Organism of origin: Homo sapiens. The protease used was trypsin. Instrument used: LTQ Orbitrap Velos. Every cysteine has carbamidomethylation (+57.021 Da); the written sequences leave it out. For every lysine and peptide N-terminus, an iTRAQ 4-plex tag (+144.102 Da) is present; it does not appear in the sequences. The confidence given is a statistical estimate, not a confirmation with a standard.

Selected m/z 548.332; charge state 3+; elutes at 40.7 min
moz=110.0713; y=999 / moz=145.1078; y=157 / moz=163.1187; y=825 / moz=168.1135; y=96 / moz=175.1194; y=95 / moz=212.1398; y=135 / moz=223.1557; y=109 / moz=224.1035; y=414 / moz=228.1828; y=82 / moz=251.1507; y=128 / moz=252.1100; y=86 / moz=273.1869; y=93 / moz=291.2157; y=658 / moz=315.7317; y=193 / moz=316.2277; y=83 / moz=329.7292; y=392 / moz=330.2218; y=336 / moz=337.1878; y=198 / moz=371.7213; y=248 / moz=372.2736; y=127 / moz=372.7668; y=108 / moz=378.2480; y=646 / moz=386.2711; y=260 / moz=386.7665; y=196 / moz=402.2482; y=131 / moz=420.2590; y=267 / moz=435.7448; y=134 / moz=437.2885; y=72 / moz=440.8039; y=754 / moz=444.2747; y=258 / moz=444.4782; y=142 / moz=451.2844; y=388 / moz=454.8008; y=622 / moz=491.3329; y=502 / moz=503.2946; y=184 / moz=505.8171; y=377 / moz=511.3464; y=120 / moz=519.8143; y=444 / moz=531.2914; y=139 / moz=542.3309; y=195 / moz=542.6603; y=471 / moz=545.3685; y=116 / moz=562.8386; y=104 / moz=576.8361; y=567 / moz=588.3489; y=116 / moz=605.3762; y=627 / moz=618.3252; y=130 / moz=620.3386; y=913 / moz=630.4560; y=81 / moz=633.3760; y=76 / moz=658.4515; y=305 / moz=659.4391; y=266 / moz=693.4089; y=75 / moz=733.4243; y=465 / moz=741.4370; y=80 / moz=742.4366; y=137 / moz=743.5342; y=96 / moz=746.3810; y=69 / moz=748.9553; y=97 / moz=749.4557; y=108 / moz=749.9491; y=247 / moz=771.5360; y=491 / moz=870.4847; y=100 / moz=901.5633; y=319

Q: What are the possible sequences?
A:
1. LKEIEHNLSK (99%)

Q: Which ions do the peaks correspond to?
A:
mz,ion
110.0713,immonium H
252.1100,int. HN
291.2157,y1
330.2218,b3++
371.7213,y5++
378.2480,y2
386.7665,b4++
402.2482,int. KE
451.2844,b5++
491.3329,y3
519.8143,b6++
542.3309,precursor-H2O+++
542.6603,precursor-NH3+++
576.8361,b7++
588.3489,y4-NH3
605.3762,y4
633.3760,b8++
659.4391,b3
693.4089,y9++
742.4366,y5
901.5633,b5
Probable co-eluting peptide: KQLLHLAEEK (3+, m/z 547.67): y2 420.2590, b2 545.3685, y4 620.3386, b3 658.4515, y5 733.4243, b4 771.5360, y6 870.4847